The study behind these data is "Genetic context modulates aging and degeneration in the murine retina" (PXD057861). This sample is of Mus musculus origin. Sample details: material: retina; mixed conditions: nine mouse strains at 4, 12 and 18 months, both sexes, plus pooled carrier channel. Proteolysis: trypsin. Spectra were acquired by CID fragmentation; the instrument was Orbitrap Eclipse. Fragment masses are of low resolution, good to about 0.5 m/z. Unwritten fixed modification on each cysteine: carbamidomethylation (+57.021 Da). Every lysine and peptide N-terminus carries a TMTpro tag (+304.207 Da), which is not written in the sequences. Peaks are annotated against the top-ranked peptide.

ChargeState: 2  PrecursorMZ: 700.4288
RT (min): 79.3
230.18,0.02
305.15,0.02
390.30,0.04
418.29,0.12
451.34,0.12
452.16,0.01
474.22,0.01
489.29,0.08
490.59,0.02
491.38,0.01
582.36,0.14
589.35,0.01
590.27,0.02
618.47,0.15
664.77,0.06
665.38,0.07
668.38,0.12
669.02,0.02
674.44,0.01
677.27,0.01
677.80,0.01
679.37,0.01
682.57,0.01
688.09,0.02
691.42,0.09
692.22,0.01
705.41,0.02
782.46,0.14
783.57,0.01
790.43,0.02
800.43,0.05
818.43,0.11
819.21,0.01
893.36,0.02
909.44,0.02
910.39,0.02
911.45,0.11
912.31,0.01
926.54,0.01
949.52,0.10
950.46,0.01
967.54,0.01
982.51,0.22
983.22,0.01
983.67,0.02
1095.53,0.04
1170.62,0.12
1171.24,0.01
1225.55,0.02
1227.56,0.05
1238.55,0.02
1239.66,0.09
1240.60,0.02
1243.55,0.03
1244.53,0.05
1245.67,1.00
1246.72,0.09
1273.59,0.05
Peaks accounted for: 390.30: a1; 418.29: b1; 451.34: y1; 452.16: y1 iso1; 489.29: b2; 582.36: y2; 618.47: b3; 691.42: precursor-H2O 2+; 705.41: b4; 782.46: y4; 783.57: y4 iso1; 800.43: b5-H2O; 818.43: b5; 893.36: y5-H2O; 911.45: y5; 912.31: y5 iso1; 949.52: b6; 950.46: b6 iso1; 982.51: y6
Interpretation: LAESIMK
Chance of being right: 99%
PTMs: only the fixed ones; Calculated mass: 1398.8402 Da; Backbone bonds with an ion: 6 of 6; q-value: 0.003; Source protein: L-lactate dehydrogenase A chain (Ldha, P06151); Protein positions: 259-265; Organism: Mus musculus; Measured neutral mass: 1398.843 Da; Order not shown by the fragments: none